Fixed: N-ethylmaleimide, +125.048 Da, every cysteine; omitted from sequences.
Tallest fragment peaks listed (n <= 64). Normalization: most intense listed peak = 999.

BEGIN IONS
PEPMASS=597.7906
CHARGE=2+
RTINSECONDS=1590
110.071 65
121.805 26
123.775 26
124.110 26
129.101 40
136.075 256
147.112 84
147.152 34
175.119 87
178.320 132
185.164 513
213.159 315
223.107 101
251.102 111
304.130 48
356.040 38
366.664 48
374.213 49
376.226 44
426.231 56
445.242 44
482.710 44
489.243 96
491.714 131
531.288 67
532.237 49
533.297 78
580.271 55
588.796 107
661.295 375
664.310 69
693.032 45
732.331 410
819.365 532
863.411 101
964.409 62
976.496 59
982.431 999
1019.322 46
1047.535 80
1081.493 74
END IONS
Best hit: LVYSAGDDQAR [very strong]
PTMs: none
Chemical formula: C50H79N15O19
Calculated mass: 1193.5677 Da
Error: -0.9 ppm
Peak identities: 136.075 [immonium Y], 175.119 [y1], 185.164 [a2], 213.159 [b2], 223.107 [internal YS-CO], 251.102 [internal YS], 366.664 [y7^2], 374.213 [y3], 376.226 [b3], 445.242 [b4-H2O], 482.710 [y9-H2O^2], 489.243 [y4], 491.714 [y9^2], 532.237 [y10-H2O^2], 588.796 [p-H2O^2], 661.295 [y6], 732.331 [y7], 819.365 [y8], 964.409 [y9-H2O], 982.431 [y9], 1081.493 [y10]

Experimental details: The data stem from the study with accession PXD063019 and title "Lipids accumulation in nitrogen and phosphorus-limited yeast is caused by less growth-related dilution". The study's record names Yarrowia lipolytica and Rhodotorula toruloides. Recorded for this sample: strain: IFO0880; material: cells; method: label-free data-dependent acquisition, Orbitrap Fusion Lumos. Protein digestion was performed with trypsin. The experiment used HCD for fragmentation.